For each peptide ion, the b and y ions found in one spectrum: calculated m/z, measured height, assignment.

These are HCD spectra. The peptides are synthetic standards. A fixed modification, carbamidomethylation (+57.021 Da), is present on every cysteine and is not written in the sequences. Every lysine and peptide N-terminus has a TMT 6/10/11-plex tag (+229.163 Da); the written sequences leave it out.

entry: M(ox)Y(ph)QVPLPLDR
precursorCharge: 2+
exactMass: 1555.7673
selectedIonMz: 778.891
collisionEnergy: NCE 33
[175.119,100.00%] "y1"
[290.146,11.00%] "y2"
[377.206,11.00%] "b1"
[500.283,73.00%] "y4"
[613.367,4.00%] "y5"
[620.235,3.00%] "b2"
[710.420,64.99%] "y6"
[809.488,9.00%] "y7"
[847.362,33.01%] "b4"
[937.547,5.00%] "y8"
[1057.499,18.99%] "b6"
[1180.576,10.00%] "y9"
[1382.663,7.00%] "b9"
//

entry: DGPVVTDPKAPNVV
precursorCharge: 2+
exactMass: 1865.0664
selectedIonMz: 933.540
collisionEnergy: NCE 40
[217.155,1.00%] "y2"
[345.197,83.01%] "b1"
[402.219,39.99%] "b2"
[428.250,9.00%] "y4"
[499.271,23.00%] "b3"
[598.340,58.01%] "b4"
[684.408,30.00%] "y11 2+"
[697.408,36.01%] "b5"
[719.919,12.00%] "b10 2+"
[798.456,12.00%] "b6"
[825.467,9.00%] "b12 2+"
[856.545,4.00%] "y6"
[875.001,2.00%] "b13 2+"
[913.483,100.00%] "b7"
[953.598,43.99%] "y7"
[1010.536,1.00%] "b8"
[1068.625,2.00%] "y8"
[1169.673,2.00%] "y9"
[1367.810,2.00%] "y11"
//

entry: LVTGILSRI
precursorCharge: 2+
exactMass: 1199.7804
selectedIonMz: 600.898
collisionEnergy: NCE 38
[343.254,11.00%] "b1"
[375.235,1.00%] "y3"
[442.323,5.00%] "b2"
[535.350,8.00%] "b8 2+"
[543.370,2.00%] "b3"
[600.392,15.00%] "b4"
[601.403,100.00%] "y5"
[658.425,2.00%] "y6"
[713.476,11.00%] "b5"
[759.472,5.00%] "y7"
[826.560,5.00%] "b6"
[858.541,8.00%] "y8"
[913.592,2.00%] "b7"
//